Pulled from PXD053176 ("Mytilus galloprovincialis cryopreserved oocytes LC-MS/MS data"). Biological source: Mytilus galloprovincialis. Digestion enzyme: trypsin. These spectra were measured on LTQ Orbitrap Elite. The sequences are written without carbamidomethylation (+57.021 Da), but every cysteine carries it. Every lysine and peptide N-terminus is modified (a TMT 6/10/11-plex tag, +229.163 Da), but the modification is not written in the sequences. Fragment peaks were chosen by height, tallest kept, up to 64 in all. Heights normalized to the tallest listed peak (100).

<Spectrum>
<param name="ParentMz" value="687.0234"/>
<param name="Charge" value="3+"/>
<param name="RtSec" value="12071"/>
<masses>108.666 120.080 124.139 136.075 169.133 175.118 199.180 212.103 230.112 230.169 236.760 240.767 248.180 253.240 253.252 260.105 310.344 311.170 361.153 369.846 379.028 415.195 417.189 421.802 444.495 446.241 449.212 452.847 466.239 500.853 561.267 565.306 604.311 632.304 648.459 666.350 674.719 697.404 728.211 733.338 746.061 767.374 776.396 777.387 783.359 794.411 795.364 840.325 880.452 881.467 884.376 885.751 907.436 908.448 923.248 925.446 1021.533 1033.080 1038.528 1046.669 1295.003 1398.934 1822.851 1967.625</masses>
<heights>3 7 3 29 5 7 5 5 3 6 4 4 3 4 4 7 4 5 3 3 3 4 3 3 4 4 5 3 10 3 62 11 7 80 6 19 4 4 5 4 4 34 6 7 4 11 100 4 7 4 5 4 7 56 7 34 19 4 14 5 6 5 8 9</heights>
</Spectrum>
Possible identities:
  SEDAYLLLMQTVSGFR [99%]
Mods: only the fixed ones; Bond coverage: 12 of 15; Residues the ladder does not order: S1-E2, S13-F15
Annotated peaks: 120.080 [imm(F)]; 136.075 [imm(Y)]; 175.118 [y1]; 212.103 [internal-QT-H2O]; 230.112 [internal-QT]; 230.169 [intact tag]; 260.105 [internal-MQ]; 361.153 [internal-MQT]; 446.241 [b2]; 449.212 [y4-NH3]; 466.239 [y4]; 561.267 [b3]; 565.306 [y5]; 604.311 [a4]; 632.304 [b4]; 666.350 [y6]; 767.374 [a5]; 776.396 [y7-H2O]; 777.387 [y7-NH3]; 794.411 [y7]; 795.364 [b5]; 880.452 [a6]; 907.436 [y8-H2O]; 908.448 [b6]; 925.446 [y8]; 1021.533 [b7]; 1038.528 [y9]